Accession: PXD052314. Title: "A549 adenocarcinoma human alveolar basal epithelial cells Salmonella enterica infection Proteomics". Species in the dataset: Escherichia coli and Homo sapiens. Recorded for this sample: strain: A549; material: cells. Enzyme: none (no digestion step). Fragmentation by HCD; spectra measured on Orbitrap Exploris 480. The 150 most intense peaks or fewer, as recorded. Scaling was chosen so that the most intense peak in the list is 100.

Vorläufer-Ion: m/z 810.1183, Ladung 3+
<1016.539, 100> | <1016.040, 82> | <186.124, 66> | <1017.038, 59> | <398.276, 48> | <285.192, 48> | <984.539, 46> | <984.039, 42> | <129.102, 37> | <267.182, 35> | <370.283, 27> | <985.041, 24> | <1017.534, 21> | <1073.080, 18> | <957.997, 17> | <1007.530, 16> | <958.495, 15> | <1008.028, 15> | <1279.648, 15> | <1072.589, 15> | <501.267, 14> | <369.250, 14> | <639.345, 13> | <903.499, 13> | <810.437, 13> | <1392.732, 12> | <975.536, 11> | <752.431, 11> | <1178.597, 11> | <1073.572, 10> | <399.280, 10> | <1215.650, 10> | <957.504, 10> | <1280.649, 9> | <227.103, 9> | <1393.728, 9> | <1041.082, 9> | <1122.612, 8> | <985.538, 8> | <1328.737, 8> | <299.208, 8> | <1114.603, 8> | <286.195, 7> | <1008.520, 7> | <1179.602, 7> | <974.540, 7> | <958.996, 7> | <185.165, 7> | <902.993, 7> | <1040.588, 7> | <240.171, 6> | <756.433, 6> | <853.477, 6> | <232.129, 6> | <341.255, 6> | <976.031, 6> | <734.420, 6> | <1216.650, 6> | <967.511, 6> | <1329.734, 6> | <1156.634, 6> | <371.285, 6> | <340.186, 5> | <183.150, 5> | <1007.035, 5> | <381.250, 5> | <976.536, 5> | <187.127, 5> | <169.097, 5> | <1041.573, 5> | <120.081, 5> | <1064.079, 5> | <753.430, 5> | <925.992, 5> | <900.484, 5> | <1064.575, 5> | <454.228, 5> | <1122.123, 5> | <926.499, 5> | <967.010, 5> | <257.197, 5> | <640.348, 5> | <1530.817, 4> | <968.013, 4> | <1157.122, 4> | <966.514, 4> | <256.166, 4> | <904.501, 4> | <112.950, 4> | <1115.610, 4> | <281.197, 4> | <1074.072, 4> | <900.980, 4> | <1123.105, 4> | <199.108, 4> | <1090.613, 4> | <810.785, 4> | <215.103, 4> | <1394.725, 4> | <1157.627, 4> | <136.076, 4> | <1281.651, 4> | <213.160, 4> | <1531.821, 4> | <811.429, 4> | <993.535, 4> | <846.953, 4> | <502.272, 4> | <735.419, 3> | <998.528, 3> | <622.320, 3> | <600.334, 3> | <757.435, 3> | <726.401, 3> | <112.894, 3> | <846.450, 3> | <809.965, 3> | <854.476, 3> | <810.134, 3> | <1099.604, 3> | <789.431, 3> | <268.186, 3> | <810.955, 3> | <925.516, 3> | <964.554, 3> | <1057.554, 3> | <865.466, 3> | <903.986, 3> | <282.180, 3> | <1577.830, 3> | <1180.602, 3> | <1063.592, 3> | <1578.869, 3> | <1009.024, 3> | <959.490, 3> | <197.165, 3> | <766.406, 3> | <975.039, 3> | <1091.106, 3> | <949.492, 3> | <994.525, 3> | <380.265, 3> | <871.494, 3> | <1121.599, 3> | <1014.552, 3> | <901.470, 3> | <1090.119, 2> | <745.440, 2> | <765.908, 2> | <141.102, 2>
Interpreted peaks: F immonium = 120.081 | b2-NH3 = 169.097 | internal VI-CO = 185.165 | b2 = 186.124 | b2 iso1 = 187.127 | internal PT = 199.108 | internal VI = 213.160 | y2-NH3 = 215.103 | internal PE = 227.103 | y2 = 232.129 | a3 = 257.197 | b3-H2O = 267.182 | b3-H2O iso1 = 268.186 | b3 = 285.192 | b3 iso1 = 286.195 | internal GKL = 299.208 | internal IPE = 340.186 | internal KVI = 341.255 | a4 = 370.283 | a4 iso1 = 371.285 | b4-H2O = 380.265 | b4-NH3 = 381.250 | b4 = 398.276 | b4 iso1 = 399.280 | internal PELN = 454.228 | y5 = 501.267 | y5 iso1 = 502.272 | y6 = 600.334 | internal PELNGK = 639.345 | internal PELNGK iso1 = 640.348 | y7 = 756.433 | y7 iso1 = 757.435 | y15++ = 789.431 | y16++ = 846.450 | y16++ iso1 = 846.953 | y17++ = 902.993 | y8 = 903.499 | y8 iso1 = 904.501 | y9-NH3 = 957.504 | b18++ = 964.554 | y9 = 974.540 | y19-CH4SO++ = 984.039 | y19-CH4SO++ iso1 = 984.539 | y19-CH4SO++ iso2 = 985.041 | y19-CH4SO++ iso3 = 985.538 | y19-H2O++ = 1007.035 | y19-NH3++ = 1007.530 | y19-NH3++ iso1 = 1008.028 | y19++ = 1016.040 | y19++ iso1 = 1016.539 | y19++ iso2 = 1017.038 | y19++ iso3 = 1017.534 | y20-CH4SO++ = 1040.588 | y20-CH4SO++ iso1 = 1041.082 | b20++ = 1063.592 | y20-NH3++ = 1064.079 | y20-NH3++ iso1 = 1064.575 | y20++ = 1072.589 | b21-H2O++ = 1090.119 | b21-NH3++ = 1090.613 | b21-NH3++ iso1 = 1091.106 | y11-CH4SO = 1114.603 | y11-CH4SO iso1 = 1115.610 | y21++ = 1122.123 | y11 = 1178.597 | y11 iso1 = 1179.602 | y11 iso2 = 1180.602 | y12-CH4SO = 1215.650 | y12-CH4SO iso1 = 1216.650 | y12 = 1279.648 | y12 iso1 = 1280.649 | y12 iso2 = 1281.651 | y13-CH4SO = 1328.737 | y13-CH4SO iso1 = 1329.734 | y13 = 1392.732 | y13 iso1 = 1393.728 | y13 iso2 = 1394.725 | y15 = 1577.830
Leading candidate: GKVIPELNGKLTGM[+15.9949]AFRVPTANV
ID confidence: 0.99
Mods: oxidation on M14; Precursor mass error: +0.9 ppm; Bond coverage: 16 of 22; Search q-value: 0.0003; Species: Homo sapiens